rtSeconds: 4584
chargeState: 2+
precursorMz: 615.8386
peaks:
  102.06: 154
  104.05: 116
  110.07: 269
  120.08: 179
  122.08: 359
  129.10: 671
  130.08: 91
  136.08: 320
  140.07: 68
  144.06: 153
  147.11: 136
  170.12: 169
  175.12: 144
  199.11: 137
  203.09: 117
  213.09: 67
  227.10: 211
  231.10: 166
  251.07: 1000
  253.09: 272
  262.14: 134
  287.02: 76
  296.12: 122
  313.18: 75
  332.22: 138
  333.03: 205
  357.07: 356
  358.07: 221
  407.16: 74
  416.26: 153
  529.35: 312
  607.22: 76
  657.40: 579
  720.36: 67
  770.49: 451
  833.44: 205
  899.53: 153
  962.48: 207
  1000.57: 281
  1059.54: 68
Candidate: ETTELQIQLR [99%]
PTMs: none | Molecular formula: C52H91N15O19 | Calculated monoisotopic mass: 1229.6616 Da | Precursor mass error: +0.9 ppm | Share of listed intensity explained: 28% | Residues the ladder does not order: E1-T2, Q8-L9
Matched peaks:
657.40	y5
770.49	y6
529.35	y4
1000.57	y8
231.10	b2
102.06	a1
899.53	y7
416.26	y3
175.12	y1
213.09	b2-H2O

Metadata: Origin (species): Paramecium tetraurelia. Anti-FLAG M2 agarose immunoprecipitation from whole-cell lysates, glycine or 3xFLAG peptide elution; TCEP reduction, MMTS blocking, trypsin digestion; nanoACQUITY RP-18 nano-LC, 160 min ACN gradient, Q Exactive data-dependent MS/MS. Sample conditions: material: whole-cell extract; time: beginning of sexual cycle (meiosis); medium: WGP medium, then starved; extract: anti-FLAG immunoprecipitate. The sample was digested using trypsin. The measurements were made on Q Exactive.